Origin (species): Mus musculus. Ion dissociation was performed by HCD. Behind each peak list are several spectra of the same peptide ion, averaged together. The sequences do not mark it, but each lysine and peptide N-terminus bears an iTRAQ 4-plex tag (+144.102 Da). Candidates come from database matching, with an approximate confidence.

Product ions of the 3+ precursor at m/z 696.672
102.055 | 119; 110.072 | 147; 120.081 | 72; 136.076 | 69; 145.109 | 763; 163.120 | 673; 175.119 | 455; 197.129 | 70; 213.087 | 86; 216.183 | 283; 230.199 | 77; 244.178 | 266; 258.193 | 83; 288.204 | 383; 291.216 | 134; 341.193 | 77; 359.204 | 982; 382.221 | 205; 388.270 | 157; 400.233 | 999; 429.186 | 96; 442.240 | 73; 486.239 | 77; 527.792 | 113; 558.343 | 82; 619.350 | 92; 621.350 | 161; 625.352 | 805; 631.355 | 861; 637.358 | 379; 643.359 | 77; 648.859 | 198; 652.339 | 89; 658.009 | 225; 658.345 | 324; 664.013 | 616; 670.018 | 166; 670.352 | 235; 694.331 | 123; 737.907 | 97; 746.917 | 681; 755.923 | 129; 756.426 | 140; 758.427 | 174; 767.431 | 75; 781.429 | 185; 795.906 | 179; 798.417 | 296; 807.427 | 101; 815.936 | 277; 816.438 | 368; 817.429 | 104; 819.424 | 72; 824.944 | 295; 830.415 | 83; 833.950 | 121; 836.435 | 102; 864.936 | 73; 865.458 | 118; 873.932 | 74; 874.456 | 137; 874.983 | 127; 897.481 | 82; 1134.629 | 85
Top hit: VSS[Phospho]PVLETVQQRT[Phospho]PSR
Match confidence: 95%
Next best: none in contention
Modifications: phosphorylation on S3 and phosphorylation on T13
Protein match: Serine/arginine repetitive matrix protein 2 (Srrm2, Q8BTI8)
Peak identities: 175.119: y1 | 359.204: y3 | 795.906: y13^2+ | 244.178: b1 | 694.331: b5 | 341.193: y3-H2O | 442.240: y4-H3PO4 | 527.792: y9-H3PO4^2+ | 648.859: y11-H3PO4^2+ | 746.917: y13-H3PO4^2+ | 830.415: y14-H3PO4^2+ | 873.932: y15-H3PO4^2+ | 400.233: b3-H3PO4 | 216.183: a1 | 664.013: parent-H3PO4^3+ | 102.055: immonium E | 145.109: intact tag